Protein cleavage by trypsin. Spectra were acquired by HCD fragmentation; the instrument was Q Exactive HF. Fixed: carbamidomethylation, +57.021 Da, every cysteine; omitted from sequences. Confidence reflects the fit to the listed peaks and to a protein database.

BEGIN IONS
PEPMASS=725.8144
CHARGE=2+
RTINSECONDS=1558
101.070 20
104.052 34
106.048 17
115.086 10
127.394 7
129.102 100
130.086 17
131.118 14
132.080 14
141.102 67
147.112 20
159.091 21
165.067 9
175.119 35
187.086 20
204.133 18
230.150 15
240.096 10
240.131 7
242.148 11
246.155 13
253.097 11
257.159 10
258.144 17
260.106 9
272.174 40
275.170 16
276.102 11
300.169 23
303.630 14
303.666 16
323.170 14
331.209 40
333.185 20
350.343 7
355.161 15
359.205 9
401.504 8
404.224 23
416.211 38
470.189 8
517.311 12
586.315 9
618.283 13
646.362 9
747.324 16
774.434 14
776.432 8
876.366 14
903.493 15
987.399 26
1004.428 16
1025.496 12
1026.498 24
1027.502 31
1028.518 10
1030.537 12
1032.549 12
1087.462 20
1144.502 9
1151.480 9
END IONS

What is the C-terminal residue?
K, that is, lysine.

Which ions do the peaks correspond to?
y1+ +K (147.112) | y2+ +Q (275.170) | y5+ +NND (618.283) | y6+ +E (747.324) | y7+ +E (876.366) | y8+ +Q (1004.428) | b2+ +LW (300.169) | y1-H2O+ (129.102) | y1-NH3+ (130.086) | y2-H2O+ (257.159) | y2-NH3+ (258.144) | y8-NH3+ (987.399) | y9-CH4SO+ (1087.462) | a2+ (272.174) | Imm-Q (101.070) | Imm-M (104.052) | Imm-W (159.091)

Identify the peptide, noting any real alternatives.
LWM[+15.9949]QEENNDQK
Estimated probability: 0.99
Could also be: nothing close

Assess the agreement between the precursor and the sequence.
The error is -3.6 ppm, given a calculated m/z of 725.8170.

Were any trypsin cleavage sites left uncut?
None present.